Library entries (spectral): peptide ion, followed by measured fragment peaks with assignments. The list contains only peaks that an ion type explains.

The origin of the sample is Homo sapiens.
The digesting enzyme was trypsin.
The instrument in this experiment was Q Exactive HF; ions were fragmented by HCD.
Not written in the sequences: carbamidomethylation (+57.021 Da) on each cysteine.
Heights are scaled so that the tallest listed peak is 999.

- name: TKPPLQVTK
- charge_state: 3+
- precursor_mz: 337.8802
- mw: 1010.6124
ProductMz	Int.	label
72.081	256	Imm-V
74.061	377	y1++
84.045	230	Imm-Q-NH3
84.081	324	Imm-K-NH3
86.097	999	Imm-L/I
101.071	219	Imm-Q
129.102	513	y1-H2O
130.086	164	y1-NH3
147.113	394	y1
230.150	85	b2
248.161	140	y2
310.176	212	b3-NH3
347.230	99	y3
391.742	94	y7++
407.230	119	b4-NH3
458.261	110	y4-NH3
685.429	78	y6
Estimated probability: 0.99